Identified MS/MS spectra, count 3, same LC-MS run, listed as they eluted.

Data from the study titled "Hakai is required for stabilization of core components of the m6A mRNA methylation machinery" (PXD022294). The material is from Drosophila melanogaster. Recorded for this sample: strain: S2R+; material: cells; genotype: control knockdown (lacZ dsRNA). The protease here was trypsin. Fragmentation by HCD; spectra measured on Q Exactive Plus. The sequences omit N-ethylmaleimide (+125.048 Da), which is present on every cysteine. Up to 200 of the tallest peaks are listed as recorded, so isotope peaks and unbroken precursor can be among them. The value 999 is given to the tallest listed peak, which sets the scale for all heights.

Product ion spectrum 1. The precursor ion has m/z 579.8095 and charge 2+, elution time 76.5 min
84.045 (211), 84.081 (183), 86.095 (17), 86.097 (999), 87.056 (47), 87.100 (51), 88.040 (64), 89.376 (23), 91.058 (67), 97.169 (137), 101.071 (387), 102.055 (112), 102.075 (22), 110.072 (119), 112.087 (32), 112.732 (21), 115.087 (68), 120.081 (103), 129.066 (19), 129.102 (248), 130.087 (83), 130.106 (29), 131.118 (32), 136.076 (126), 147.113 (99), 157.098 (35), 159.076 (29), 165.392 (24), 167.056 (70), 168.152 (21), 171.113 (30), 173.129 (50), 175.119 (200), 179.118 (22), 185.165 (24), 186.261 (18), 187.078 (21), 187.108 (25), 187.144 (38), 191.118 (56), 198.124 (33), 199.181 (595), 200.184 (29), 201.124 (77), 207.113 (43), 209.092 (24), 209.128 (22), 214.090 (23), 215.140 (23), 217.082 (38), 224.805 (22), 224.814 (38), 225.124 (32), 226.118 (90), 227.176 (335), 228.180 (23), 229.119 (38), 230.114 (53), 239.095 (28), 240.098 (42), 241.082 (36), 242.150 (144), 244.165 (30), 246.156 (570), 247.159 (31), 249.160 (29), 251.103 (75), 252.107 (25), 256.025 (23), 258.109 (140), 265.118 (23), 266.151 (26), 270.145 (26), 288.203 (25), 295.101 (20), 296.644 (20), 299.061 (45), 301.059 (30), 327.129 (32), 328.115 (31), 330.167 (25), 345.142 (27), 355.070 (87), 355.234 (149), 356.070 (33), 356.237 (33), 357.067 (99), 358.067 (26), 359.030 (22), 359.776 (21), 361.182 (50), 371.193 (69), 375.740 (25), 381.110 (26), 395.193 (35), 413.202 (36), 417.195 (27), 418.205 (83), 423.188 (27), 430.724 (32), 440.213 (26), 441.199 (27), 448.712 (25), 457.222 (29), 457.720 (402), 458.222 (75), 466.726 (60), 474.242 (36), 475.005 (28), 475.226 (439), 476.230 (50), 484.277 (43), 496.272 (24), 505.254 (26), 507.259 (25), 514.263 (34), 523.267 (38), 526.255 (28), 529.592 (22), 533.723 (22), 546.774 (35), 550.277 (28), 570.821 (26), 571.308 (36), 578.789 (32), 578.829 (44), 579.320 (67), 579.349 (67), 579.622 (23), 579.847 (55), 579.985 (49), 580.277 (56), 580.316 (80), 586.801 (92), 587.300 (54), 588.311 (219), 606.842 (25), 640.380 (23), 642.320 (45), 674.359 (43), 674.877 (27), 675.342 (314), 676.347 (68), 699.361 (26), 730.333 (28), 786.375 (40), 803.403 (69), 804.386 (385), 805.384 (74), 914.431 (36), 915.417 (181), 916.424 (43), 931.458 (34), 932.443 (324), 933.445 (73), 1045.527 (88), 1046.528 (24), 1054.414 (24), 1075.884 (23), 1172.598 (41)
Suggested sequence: ILQESLGGN(+0.98)AR - 0.99
Molecular formula: C48H83N15O18
Mass error: +0.3 ppm
Explained peaks: immonium L/I 86.097, a2 199.181, y2 246.156, y5 475.226, y9-H2O^2 457.720, immonium Q 101.071, y8 804.386, b2 227.176, y9 932.443, y7 675.342, y6 588.311, immonium E-H2O 84.045, y1 175.119, y9-NH3 915.417, b3 355.234, internal LQ 242.150, internal QE 258.109, immonium E 102.055, y10 1045.527, y4 418.205, internal SL 201.124, internal LQES 458.222, y8+i 805.384, y9+i 933.445, internal LQE 371.193, y7+i 676.347, y9^2 466.726, internal QE-CO 230.114, immonium L/I+i 87.100, y5+i 476.230, internal SL-CO 173.129, y3 361.182, y9-NH3+i 916.424, b4 484.277, internal QE-H2O 240.098, y8-H2O 786.375, internal ES 217.082, y10^2 523.267, y9-H2O 914.431, b5 571.308, y10-H2O^2 514.263, b3+i 356.237, internal QES-H2O 327.129, immonium R-NH3 112.087, y2+i 247.159, internal LG 171.113, a2+i 200.184, internal QES 345.142, internal ESL 330.167, y10+i 1046.528, b2+i 228.180, immonium Q+i 102.075

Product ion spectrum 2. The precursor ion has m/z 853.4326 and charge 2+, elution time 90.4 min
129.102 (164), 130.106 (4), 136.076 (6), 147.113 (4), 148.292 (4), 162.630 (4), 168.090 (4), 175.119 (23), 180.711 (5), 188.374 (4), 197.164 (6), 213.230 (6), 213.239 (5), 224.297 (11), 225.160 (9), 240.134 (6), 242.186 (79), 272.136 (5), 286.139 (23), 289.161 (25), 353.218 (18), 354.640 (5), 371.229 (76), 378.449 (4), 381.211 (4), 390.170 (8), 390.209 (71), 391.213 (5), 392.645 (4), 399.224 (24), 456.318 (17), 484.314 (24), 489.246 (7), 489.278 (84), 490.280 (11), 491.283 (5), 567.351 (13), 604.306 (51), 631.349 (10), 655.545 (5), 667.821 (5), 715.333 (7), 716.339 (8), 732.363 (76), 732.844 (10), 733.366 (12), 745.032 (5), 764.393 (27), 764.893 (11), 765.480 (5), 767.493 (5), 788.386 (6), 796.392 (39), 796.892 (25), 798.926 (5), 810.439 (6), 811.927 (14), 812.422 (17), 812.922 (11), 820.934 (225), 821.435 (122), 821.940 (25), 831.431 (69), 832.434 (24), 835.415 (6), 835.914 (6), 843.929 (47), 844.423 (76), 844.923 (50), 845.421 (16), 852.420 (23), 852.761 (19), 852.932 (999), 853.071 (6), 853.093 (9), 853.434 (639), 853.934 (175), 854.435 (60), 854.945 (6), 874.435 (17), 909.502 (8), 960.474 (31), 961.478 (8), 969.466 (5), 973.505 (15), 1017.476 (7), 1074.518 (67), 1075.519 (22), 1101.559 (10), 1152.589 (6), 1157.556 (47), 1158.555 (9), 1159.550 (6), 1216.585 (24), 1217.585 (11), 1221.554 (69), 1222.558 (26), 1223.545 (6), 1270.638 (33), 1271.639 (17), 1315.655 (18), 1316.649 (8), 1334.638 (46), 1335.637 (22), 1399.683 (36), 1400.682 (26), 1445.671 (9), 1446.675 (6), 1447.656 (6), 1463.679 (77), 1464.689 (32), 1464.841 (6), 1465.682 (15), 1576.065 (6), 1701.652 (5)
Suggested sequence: LKEIM(+15.99)NEVQDVTNR selected as M+1 - 0.99
Molecular formula: C70H121N21O26S
Protein: Golgin-245 (Golgin245, Q9W1R3)
Explained peaks: precursor^2 852.932, precursor^2+i 853.434, precursor-CH4SO^2 820.934, precursor^2+2i 853.934, precursor-CH4SO^2+i 821.435, y4 489.278, b2 242.186, y12 1463.679, b3 371.229, precursor-NH3^2 844.423, y6 732.363, y3 390.209, y7 831.431, y10 1221.554, y9 1074.518, precursor^2+3i 854.435, y5 604.306, precursor-NH3^2+i 844.923, y10-CH4SO 1157.556, precursor-H2O^2 843.929, y11 1334.638, y13^2 796.392, b12-NH3 1399.683, y11-CH4SO 1270.638, y12+i 1464.689, y8 960.474, y13-CH4SO^2 764.393, y10+i 1222.558, b12-NH3+i 1400.682, y13^2+i 796.892, precursor-CH4SO^2+2i 821.940, y2 289.161, b4 484.314, b10 1216.585, y7+i 832.434, y1 175.119, y9+i 1075.519, y11+i 1335.637, b11 1315.655, b3-H2O 353.218, a4 456.318, b7 874.435, y11-CH4SO+i 1271.639, precursor-NH3^2+2i 845.421, b8 973.505, y12+2i 1465.682, b5-CH4SO 567.351, y6+i 733.366, b10+i 1217.585, y13-CH4SO^2+i 764.893, y4+i 490.280, b9 1101.559, b5 631.349, y10-CH4SO+i 1158.555, b2-NH3 225.160, y12-H2O 1445.671, y8+i 961.478, internal EIM(+15.99) 390.170, b8-CH4SO 909.502, b11+i 1316.649, y6-NH3+i 716.339, y6-NH3 715.333, b7-CH4SO 810.439, y10-CH4SO+2i 1159.550, y12-H2O+i 1446.675, b10-CH4SO 1152.589, y11^2 667.821, y3+i 391.213, y4+2i 491.283, y2-NH3 272.136

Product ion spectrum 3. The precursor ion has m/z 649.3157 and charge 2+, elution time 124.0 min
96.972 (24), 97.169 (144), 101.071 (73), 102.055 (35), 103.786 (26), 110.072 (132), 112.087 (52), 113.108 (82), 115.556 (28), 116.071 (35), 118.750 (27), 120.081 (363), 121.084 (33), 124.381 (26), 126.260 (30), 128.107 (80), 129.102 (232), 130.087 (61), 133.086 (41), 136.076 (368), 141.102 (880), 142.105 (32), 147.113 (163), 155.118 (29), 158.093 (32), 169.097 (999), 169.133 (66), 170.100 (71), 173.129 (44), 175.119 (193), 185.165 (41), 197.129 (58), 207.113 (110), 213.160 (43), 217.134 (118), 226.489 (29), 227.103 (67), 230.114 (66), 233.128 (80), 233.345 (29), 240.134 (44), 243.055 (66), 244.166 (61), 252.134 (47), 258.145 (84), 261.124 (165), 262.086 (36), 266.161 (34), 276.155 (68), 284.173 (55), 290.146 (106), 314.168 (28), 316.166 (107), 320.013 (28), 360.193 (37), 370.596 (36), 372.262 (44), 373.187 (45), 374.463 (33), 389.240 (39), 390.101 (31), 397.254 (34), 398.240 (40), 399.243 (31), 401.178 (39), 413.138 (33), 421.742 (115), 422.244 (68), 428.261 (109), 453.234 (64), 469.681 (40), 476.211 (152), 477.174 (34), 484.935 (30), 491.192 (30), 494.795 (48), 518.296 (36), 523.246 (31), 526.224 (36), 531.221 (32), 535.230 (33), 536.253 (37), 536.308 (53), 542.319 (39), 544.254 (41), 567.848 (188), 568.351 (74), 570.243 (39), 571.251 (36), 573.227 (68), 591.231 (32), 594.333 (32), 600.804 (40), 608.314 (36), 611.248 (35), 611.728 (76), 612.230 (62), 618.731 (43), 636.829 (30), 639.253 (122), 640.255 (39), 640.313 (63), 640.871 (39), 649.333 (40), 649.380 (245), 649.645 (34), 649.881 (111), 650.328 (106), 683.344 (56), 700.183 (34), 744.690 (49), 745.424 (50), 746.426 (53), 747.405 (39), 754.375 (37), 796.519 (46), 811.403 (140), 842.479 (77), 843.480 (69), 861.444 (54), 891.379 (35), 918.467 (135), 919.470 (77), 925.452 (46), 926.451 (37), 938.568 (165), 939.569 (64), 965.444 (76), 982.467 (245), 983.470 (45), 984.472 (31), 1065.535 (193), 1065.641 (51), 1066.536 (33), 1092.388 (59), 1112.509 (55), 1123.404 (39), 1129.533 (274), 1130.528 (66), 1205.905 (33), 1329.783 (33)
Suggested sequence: (+26.02)-AAFGNGAM(+15.99)FIEK - 0.85; or other - 0.15
Mass error: -0.3 ppm
Protein: Pyruvate carboxylase (Pcb, Q0E9E2)
Explained peaks: b2 169.097, a2 141.102, immonium F 120.081, y10 1129.533, y9 982.467, y1-H2O 129.102, y10-CH4SO 1065.535, y1 147.113, y7 811.403, y9-CH4SO 918.467, b3 316.166, y2-H2O 258.145, y9-CH4SO+i 919.470, y9-NH3 965.444, b2+i 170.100, y2 276.155, y10+i 1130.528, precursor-H2O^2 640.313, y1-NH3 130.087, y5 683.344, y10-NH3 1112.509, y8-CH4SO 861.444, y4 536.308, y8 925.452, y9+i 983.470, b4 373.187, b6 544.254, y7-CH4SO 747.405, y3 389.240, y6 754.375, y8+i 926.451, y4-H2O 518.296, b9-H2O 891.379, immonium E 102.055, y10-CH4SO+i 1066.536, immonium F+i 121.084, a2+i 142.105, y9+2i 984.472